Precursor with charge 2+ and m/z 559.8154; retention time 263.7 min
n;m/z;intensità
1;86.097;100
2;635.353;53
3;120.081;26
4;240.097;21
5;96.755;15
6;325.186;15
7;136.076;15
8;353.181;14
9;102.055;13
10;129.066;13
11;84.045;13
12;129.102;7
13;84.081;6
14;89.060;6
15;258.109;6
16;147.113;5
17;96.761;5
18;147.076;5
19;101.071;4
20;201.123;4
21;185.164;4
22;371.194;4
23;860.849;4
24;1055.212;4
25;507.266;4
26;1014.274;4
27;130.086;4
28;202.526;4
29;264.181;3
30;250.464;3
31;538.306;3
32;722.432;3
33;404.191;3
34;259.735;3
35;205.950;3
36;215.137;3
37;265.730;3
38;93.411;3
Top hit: EQILPPFFK (firm, 99%)
Modifications: none
Chemical formula: C56H83N11O13
Mass error: -0.8 ppm
Intensity explained: 69%
Bond coverage: 5 of 8
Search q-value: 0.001
From protein: Splicing factor 3B subunit 1 (TRIADDRAFT_54034, B3RQX5)
Location: 726-734
Neutral mass: 1117.616 Da
Residues the ladder does not order: E1-Q2, P6-F8
Fragment assignments: imm(L/I) 86.097; y5 635.353; imm(F) 120.081; b2-H2O 240.097; b3-H2O 353.181; a1 102.055; imm(E-H2O) 84.045; y1-H2O 129.102; imm(K-NH3) 84.081; b2 258.109; y1 147.113; imm(Q) 101.071; b3 371.194; y1-NH3 130.086; y4 538.306

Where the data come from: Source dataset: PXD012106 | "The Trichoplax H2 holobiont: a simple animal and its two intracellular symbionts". The sample was sourced from Trichoplax sp. H2. Sample details: material: whole animals. Proteolytic enzyme: trypsin. Fragmentation: HCD; instrument: Q Exactive.